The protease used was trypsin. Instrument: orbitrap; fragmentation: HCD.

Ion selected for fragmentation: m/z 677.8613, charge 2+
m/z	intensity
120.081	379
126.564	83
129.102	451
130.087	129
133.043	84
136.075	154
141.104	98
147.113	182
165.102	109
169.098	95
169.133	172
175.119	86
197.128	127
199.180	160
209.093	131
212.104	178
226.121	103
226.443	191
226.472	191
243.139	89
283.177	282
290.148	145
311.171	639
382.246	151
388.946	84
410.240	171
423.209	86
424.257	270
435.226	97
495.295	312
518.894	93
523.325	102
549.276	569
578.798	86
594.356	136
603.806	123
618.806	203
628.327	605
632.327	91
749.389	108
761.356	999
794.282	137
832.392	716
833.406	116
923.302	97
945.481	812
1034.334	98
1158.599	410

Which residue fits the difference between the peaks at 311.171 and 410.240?
The separation is 99.069, consistent with valine (V) at residue mass 99.068.

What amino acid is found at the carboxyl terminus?
Arginine [R].

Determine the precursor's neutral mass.
Neutral mass: 1353.708 Da; formula: (m/z − 1.00728) × 2.

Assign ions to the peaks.
- y(7), 761.356
- y(9), 945.481
- y(8), 832.392
- b(4), 311.171
- y(13)(2+), 628.327
- y(5), 549.276
- y(12), 1158.599
- int PGGVIA, 495.295
- a(4), 283.177
- int PGGVI, 424.257
- int PGG, 212.104
- a(2), 169.133
- b(5), 410.240
- immonium Y, 136.075
- a(5), 382.246
- b(7), 594.356
- b(2), 197.128
- b(6), 523.325
- int AP-CO, 141.104
- int AP, 169.098
- y(1), 175.119

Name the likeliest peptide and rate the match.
{"VPGGVIAPDYGPGR": 0.99}

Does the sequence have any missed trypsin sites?
No missed sites.

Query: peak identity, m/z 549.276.
m/z 549.276 is labelled y(5), which refers to the last 5 residues (YGPGR), charge 1+.